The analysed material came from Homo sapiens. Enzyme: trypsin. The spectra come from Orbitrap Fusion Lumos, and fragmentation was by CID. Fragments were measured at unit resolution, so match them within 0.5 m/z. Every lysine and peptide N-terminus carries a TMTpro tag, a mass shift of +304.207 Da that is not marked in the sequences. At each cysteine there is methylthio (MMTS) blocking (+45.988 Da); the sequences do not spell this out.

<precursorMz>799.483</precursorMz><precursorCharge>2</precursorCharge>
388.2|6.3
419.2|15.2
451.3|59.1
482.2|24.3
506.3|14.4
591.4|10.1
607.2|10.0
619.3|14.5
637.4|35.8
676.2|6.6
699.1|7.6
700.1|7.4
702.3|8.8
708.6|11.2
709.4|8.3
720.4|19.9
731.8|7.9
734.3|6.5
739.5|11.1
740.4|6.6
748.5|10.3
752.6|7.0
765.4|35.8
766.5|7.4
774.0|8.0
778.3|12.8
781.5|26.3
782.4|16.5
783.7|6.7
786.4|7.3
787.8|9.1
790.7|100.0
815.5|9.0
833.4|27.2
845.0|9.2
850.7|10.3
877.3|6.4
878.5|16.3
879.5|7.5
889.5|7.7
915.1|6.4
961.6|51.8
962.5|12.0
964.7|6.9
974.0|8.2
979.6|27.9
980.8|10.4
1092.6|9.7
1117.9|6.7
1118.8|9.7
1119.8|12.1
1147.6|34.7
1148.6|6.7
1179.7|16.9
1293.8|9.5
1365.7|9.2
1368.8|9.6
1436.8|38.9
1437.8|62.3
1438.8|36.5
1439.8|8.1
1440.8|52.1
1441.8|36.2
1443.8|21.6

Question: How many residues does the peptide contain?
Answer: A total of 8 residues.

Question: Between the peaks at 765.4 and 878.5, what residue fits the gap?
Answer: With a residue mass of 113.1, leucine or isoleucine (L/I) matches the gap of 113.1.

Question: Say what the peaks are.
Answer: y(1) at 451.3, y(2) at 637.4, y(3) at 765.4, y(4) at 878.5, y(5) at 979.6, y(6) at 1092.6, y(7) at 1179.7, b(1) at 419.2, b(2) at 506.3, b(3) at 619.3, b(4) at 720.4, b(5) at 833.4, b(6) at 961.6, b(7) at 1147.6, y(3)-NH3 at 748.5, b(4)-H2O at 702.3, b(5)-H2O at 815.5, a(3) at 591.4, p-H2O^2+ at 790.7, y(3) isotope at 766.5, y(4) isotope at 879.5, y(5) isotope at 980.8, b(7) isotope at 1148.6

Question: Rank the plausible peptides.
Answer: NSLTLQWK
Match probability: 99%
Next best: none

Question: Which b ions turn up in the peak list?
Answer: b1, b2, b3, b4, b5, b6 and b7.